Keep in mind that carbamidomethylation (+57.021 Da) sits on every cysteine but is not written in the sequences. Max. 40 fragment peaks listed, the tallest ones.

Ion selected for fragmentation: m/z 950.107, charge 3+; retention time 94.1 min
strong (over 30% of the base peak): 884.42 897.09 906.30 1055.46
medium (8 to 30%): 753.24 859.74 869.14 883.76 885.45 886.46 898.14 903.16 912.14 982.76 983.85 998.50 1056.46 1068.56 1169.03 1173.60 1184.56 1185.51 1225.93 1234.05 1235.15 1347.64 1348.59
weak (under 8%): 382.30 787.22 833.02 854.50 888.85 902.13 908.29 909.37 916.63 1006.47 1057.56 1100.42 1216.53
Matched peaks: 382.30 = y3 +HLL, 884.42 = y7, 998.50 = y8 +N, 1055.46 = y9 +G, 1184.56 = y10 +E, 1347.64 = y11 +Y, 1173.60 = y20²⁺, 912.14 = y23³⁺ +MKK, 1068.56 = b10, 833.02 = b14²⁺, 897.09 = b15²⁺ +E, 1234.05 = b21²⁺, 982.76 = y16²⁺ or b17²⁺, 885.45 = y7 iso1, 1056.46 = y9 iso1, 1185.51 = y10 iso1, 1348.59 = y11 iso1
Best candidate: DMKKPQVGIASCWYEGNPCNMHLL
Estimated confidence: probable, 90%
Elemental formula: C123H190N34O36S4
Monoisotopic mass: 2847.2965 Da
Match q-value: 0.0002
Protein: Dihydroxy-acid dehydratase, mitochondrial (SPAC17G8.06c, Q10318)
Residues: 66-89
Species: Schizosaccharomyces pombe
Neutral mass: 2847.299 Da
Order not fixed by the main ion series: M2-K4, P5-A10, S11-W13, P18-M21, H22-L24

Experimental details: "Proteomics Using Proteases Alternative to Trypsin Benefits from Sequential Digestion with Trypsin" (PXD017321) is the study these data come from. Derived from Schizosaccharomyces pombe OY26. Recorded for this sample: strain: oy26; material: whole cell lysate; extract: in-gel digest with AspN. The digestion used Asp-N. Mass spectrometer LTQ Orbitrap Elite, fragmentation CID. The fragment scans are low resolution (about ±0.5 m/z).